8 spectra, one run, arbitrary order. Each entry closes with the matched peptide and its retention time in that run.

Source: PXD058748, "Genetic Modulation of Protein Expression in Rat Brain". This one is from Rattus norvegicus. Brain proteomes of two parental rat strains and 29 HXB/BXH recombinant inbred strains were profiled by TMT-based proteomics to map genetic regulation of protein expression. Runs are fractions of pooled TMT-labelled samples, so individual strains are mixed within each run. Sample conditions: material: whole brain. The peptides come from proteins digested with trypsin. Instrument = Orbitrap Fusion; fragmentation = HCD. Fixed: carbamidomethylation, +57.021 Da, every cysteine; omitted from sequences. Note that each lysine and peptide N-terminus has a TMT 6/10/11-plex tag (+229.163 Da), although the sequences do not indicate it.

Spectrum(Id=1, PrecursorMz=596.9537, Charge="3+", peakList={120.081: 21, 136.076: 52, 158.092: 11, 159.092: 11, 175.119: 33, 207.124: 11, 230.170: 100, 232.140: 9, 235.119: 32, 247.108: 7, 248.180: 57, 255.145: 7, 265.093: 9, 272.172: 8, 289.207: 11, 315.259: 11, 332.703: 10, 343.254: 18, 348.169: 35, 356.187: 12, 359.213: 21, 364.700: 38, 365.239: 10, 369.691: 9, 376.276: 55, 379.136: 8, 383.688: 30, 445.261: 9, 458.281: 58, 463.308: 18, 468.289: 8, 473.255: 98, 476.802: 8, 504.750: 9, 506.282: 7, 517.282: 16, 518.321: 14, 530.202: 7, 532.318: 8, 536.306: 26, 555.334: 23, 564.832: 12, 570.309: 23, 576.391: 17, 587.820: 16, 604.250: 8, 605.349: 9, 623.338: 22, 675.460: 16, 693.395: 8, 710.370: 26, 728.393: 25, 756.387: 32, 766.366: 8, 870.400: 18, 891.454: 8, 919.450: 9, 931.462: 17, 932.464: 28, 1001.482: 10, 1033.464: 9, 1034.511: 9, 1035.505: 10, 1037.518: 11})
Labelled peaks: 376.276: y1; 536.306: y2; 623.338: y3; 710.370: y4; 870.400: y5; 1033.464: y6; 359.213: b1; 473.255: b2; 570.309: b3; 756.387: b4; 919.450: b5; 445.261: a2; 728.393: a4; 891.454: a5; 136.076: immonium Y; 159.092: immonium W; 230.170: cleaved tag
Sequences that fit:
1. ENPWYCSSCK (prob. 99%)
Recorded at 29.4 min

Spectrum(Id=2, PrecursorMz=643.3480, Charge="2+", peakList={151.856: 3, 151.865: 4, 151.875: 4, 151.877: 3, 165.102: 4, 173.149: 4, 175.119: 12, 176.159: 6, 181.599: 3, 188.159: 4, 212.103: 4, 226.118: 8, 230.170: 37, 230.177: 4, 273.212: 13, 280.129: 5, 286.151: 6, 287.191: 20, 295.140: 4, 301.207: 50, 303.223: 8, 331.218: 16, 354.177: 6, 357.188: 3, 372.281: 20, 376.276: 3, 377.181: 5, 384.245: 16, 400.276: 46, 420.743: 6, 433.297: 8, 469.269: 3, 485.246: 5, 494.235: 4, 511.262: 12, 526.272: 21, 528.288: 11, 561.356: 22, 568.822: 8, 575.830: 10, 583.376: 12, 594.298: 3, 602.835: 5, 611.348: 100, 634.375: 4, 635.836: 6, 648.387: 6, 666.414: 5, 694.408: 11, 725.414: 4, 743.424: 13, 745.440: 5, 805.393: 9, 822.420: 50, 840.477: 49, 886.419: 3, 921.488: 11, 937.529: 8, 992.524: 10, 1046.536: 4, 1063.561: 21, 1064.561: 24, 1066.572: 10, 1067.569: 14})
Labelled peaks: 175.119: y1; 528.288: y4; 886.419: y7; 301.207: b1; 400.276: b2; 286.151: y2-NH3; 511.262: y4-NH3; 822.420: y7-CH4SO; 921.488: y8-CH4SO; 694.408: b5-CH4SO; 273.212: a1; 372.281: a2; 611.348: precursor-CH4SO++; 354.177: internal PQQ; 230.170: cleaved tag
Sequences that fit:
1. AVPNM[Oxidation]PQQR (prob. 98%)
Recorded at 11.6 min

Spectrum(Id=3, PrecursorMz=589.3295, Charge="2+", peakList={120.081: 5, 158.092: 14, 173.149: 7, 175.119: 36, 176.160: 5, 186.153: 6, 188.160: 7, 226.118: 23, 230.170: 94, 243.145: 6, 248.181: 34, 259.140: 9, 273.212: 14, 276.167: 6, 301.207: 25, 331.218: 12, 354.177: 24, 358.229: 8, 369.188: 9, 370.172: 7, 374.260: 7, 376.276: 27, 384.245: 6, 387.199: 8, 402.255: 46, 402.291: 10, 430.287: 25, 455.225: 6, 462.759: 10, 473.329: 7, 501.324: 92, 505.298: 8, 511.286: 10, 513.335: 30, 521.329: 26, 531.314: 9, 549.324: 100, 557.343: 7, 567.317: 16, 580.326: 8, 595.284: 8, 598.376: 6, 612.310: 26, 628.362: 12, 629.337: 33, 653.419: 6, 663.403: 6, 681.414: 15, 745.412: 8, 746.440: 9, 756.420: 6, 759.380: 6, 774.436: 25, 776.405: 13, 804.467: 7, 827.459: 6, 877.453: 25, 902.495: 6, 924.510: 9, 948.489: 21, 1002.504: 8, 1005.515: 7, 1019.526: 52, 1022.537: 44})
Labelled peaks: 175.119: y1; 276.167: y2; 629.337: y5; 776.405: y6; 877.453: y7; 301.207: b1; 402.255: b2; 549.324: b3; 774.436: b5; 902.495: b6; 158.092: y1-NH3; 259.140: y2-NH3; 387.199: y3-NH3; 612.310: y5-NH3; 759.380: y6-NH3; 384.245: b2-H2O; 531.314: b3-H2O; 628.362: b4-H2O; 756.420: b5-H2O; 273.212: a1; 374.260: a2; 521.329: a3; 746.440: a5; 580.326: precursor-H2O++; 226.118: internal PQ; 354.177: internal PQQ; 455.225: internal PQQT; 120.081: immonium F; 230.170: cleaved tag
Sequences that fit:
1. ATFPQQTR (prob. 99%)
Probably mixed in: TVAPM[Oxidation]PPAQDHK, charge 3, m/z 589.33; its peaks: 376.276: y1; 430.287: b2; 501.324: b3; 513.335: y2; 598.376: b4; 745.412: b5; 827.459: y5; 924.510: y6
Recorded at 16.3 min

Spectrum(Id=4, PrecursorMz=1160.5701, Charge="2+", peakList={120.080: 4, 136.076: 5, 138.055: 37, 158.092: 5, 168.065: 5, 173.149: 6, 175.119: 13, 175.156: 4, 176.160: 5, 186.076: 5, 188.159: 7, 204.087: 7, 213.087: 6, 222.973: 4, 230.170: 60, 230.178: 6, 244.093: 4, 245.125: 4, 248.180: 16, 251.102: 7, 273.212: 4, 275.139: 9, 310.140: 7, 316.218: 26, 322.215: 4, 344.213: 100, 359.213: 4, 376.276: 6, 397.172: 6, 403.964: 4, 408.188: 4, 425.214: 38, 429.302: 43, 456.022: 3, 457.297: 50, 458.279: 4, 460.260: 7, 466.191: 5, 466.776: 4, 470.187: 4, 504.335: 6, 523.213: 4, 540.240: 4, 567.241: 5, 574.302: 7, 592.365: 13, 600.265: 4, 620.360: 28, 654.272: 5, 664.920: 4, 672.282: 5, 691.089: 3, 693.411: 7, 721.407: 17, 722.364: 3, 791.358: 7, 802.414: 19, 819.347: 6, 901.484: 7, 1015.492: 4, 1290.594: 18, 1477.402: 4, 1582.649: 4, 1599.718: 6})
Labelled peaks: 175.119: y1; 425.214: y3; 540.240: y4; 1015.492: y8; 1290.594: y11; 1599.718: y14; 344.213: b1; 457.297: b2; 620.360: b3; 721.407: b4; 158.092: y1-NH3; 245.125: y2-NH3; 408.188: y3-NH3; 523.213: y4-NH3; 791.358: y14-H2O++; 316.218: a1; 429.302: a2; 592.365: a3; 693.411: a4; 213.087: internal PD; 244.093: internal QD; 251.102: internal YS; 310.140: internal PPD; 397.172: internal PPDS; 120.080: immonium F; 136.076: immonium Y; 230.170: cleaved tag
Sequences that fit:
1. NIYTPPDSSTSFIQDYSR (prob. 99%)
Recorded at 43.2 min

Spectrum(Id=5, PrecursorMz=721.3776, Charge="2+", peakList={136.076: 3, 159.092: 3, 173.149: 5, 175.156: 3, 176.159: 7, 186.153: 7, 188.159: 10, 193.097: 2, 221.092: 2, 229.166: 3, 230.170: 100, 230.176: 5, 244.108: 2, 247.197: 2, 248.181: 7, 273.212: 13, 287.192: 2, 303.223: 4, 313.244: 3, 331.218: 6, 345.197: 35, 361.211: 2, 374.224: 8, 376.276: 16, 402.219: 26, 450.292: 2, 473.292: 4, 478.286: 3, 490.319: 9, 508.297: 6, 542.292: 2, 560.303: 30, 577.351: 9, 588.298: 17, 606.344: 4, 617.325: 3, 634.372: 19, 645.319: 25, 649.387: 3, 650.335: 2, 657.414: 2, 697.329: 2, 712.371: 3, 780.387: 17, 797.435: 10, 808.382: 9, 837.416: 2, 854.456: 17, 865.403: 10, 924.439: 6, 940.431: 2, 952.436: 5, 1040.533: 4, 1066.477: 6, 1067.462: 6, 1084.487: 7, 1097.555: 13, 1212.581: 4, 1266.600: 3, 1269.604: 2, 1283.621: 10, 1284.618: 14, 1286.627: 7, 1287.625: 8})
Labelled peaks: 376.276: y1; 490.319: y2; 577.351: y3; 634.372: y4; 797.435: y5; 854.456: y6; 1040.533: y7; 1097.555: y8; 345.197: b1; 402.219: b2; 588.298: b3; 645.319: b4; 808.382: b5; 865.403: b6; 952.436: b7; 1066.477: b8; 473.292: y2-NH3; 374.224: a2; 560.303: a3; 617.325: a4; 780.387: a5; 924.439: a7; 712.371: precursor-H2O++; 193.097: internal GY-CO; 221.092: internal GY; 244.108: internal GW; 136.076: immonium Y; 159.092: immonium W; 230.170: cleaved tag
Sequences that fit:
1. DGWGYGSNK (prob. 99%)
Recorded at 25.8 min

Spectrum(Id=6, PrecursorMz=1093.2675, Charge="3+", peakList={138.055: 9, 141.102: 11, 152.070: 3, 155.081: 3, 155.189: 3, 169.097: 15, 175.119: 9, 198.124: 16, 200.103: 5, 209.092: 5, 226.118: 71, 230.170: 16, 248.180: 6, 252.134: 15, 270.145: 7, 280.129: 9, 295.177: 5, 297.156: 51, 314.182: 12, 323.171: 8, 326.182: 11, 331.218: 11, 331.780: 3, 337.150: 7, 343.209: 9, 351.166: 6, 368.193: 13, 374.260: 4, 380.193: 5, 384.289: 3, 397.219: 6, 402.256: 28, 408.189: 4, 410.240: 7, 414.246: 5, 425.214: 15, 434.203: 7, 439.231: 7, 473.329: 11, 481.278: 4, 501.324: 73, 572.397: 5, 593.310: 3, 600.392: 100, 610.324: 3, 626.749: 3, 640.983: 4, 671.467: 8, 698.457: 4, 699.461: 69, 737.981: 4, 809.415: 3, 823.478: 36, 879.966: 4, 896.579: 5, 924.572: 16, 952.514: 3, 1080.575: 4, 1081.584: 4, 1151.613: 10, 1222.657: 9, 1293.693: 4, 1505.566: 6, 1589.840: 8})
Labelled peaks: 175.119: y1; 343.209: y3; 414.246: y4; 823.478: y8; 952.514: y9; 1080.575: y10; 1151.613: y11; 1222.657: y12; 1293.693: y13; 1589.840: y16; 331.218: b1; 402.256: b2; 501.324: b3; 600.392: b4; 699.461: b5; 924.572: b7; 326.182: y3-NH3; 397.219: y4-NH3; 374.260: a2; 473.329: a3; 572.397: a4; 671.467: a5; 896.579: a7; 141.102: internal PA-CO; 169.097: internal PA; 198.124: internal PQ-CO; 200.103: internal QA; 226.118: internal PQ; 252.134: internal PAT-H2O; 270.145: internal PAT; 297.156: internal PQA; 323.171: internal PQP; 368.193: internal AQPA; 410.240: internal PAIQ; 425.214: internal QPQA; 439.231: internal PQAAA; 481.278: internal PAIQA; 230.170: cleaved tag; 1081.584: y10 isotope
Sequences that fit:
1. TAVVVPQPQAQPATAPQAAAAQEPAIQAPAR (prob. 99%)
Recorded at 35.0 min

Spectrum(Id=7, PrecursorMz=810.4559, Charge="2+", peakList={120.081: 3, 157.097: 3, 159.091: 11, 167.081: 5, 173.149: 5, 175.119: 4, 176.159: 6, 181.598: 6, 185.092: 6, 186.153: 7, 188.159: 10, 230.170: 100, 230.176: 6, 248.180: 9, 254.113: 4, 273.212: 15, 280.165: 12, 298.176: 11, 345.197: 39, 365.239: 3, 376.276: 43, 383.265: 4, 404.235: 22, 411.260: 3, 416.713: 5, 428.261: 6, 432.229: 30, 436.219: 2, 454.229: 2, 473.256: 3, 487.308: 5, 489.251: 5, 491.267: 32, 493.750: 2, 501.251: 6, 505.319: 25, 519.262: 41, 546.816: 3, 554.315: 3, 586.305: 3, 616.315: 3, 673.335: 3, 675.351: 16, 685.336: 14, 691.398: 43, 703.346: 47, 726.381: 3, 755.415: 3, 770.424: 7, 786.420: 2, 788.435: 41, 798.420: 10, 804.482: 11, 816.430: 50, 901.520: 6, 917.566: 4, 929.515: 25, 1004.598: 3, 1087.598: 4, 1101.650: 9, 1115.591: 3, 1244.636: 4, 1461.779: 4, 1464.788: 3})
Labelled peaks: 376.276: y1; 505.319: y2; 691.398: y3; 804.482: y4; 917.566: y5; 1004.598: y6; 1101.650: y7; 345.197: b1; 432.229: b2; 519.262: b3; 616.315: b4; 703.346: b5; 816.430: b6; 929.515: b7; 1115.591: b8; 1244.636: b9; 487.308: y2-H2O; 501.251: b3-H2O; 685.336: b5-H2O; 798.420: b6-H2O; 404.235: a2; 491.267: a3; 675.351: a5; 788.435: a6; 901.520: a7; 1087.598: a8; 157.097: internal SP-CO; 167.081: internal SP-H2O; 185.092: internal SP; 280.165: internal PSL-H2O; 298.176: internal PSL; 411.260: internal PSLI; 726.381: internal PSLIWE; 159.091: immonium W; 230.170: cleaved tag
Sequences that fit:
1. DSSPSLIWEK (prob. 99%)
Recorded at 39.5 min

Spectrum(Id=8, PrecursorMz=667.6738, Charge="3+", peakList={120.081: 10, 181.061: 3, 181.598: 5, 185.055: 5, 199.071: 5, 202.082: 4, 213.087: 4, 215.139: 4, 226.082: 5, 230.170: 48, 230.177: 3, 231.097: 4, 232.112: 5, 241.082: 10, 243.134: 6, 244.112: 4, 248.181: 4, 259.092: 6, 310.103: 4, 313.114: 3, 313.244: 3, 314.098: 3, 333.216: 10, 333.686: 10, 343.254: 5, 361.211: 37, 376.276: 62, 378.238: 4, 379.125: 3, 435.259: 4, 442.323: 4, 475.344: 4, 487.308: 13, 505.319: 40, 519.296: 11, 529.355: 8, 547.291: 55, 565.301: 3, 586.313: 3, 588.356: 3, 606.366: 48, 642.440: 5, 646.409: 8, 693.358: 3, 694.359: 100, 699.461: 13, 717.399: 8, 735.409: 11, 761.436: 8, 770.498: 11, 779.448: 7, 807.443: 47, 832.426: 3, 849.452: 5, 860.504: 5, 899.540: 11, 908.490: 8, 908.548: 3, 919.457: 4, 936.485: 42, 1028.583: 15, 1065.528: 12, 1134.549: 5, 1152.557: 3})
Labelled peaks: 376.276: y1; 505.319: y2; 606.366: y3; 735.409: y4; 849.452: y5; 361.211: b1; 547.291: b2; 694.359: b3; 807.443: b4; 936.485: b5; 1065.528: b6; 1152.557: b7; 487.308: y2-H2O; 588.356: y3-H2O; 717.399: y4-H2O; 832.426: y5-NH3; 919.457: y6-NH3; 1134.549: b7-H2O; 333.216: a1; 519.296: a2; 779.448: a4; 908.490: a5; 202.082: internal SN; 213.087: internal ET-H2O; 215.139: internal LE-CO; 231.097: internal ET; 241.082: internal EE-H2O; 243.134: internal LE; 259.092: internal EE; 120.081: immonium F; 230.170: cleaved tag
Sequences that fit:
1. MWFLEESNETEK (prob. 99%)
Recorded at 49.6 min